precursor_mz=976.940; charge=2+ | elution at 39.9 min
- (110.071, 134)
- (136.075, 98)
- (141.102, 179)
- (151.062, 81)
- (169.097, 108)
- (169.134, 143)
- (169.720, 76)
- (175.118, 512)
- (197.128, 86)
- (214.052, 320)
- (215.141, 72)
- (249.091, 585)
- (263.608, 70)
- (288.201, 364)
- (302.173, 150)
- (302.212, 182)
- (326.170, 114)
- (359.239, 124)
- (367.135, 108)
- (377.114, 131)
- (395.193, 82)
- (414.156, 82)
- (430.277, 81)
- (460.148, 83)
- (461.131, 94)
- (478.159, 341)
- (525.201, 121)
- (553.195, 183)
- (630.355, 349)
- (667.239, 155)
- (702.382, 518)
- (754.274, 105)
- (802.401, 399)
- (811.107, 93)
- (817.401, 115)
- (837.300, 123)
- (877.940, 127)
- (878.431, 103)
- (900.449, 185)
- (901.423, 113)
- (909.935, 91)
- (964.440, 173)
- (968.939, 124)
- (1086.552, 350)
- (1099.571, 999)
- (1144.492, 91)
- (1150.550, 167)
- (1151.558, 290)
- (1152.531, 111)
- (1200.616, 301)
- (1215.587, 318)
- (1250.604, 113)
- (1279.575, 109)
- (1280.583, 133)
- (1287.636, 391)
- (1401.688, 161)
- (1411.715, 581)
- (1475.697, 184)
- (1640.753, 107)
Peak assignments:
- 249.091: b2
- 1411.715: y14-CH4SO
- 702.382: y7
- 175.118: y1
- 288.201: y2
- 1086.552: y11-CH4SO
- 478.159: b4
- 1215.587: y12-CH4SO
- 900.449: y9-CH4SO
- 1475.697: y14
- 964.440: y9
- 1150.550: y11
- 1280.583: y12 isotope
- 377.114: internal-M(ox)ND
- 359.239: y3
- 817.401: y8
- 326.170: internal-PVE
- 1279.575: y12
- 461.131: b4-NH3
- 460.148: b4-H2O
- 430.277: y4
Possible sequences:
1. TM(ox)NDPVESVM(ox)DSNAAALR (0.99)
Bonds covered: 11 of 17; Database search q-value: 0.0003; Source protein: Uncharacterized protein (PTTT1_LOCUS10866, A0A8J9X0C9); Position in protein: 157-174; Protein's organism: Phaeodactylum tricornutum; Measured neutral mass: 1951.865 Da
Likely also present: NADDHNSTPSIGDVNELR (2+, m/z 977.45): b5 553.195, y5 630.355, b6 667.239, b7 754.274, y7 802.401, y10 1099.571, y11 1200.616, y13 1401.688

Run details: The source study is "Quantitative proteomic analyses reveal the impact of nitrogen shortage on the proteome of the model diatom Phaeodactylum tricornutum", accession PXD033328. Origin (species): Phaeodactylum tricornutum. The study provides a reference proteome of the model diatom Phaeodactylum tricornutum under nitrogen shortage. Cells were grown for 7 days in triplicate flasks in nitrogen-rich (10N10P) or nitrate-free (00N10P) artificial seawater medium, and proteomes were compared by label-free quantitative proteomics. Recorded for this sample: strain: Pt1 CCMP2561; material: cells; time: 7 days. Proteolytic enzyme: trypsin. Data were collected with HCD fragmentation on Q Exactive HF.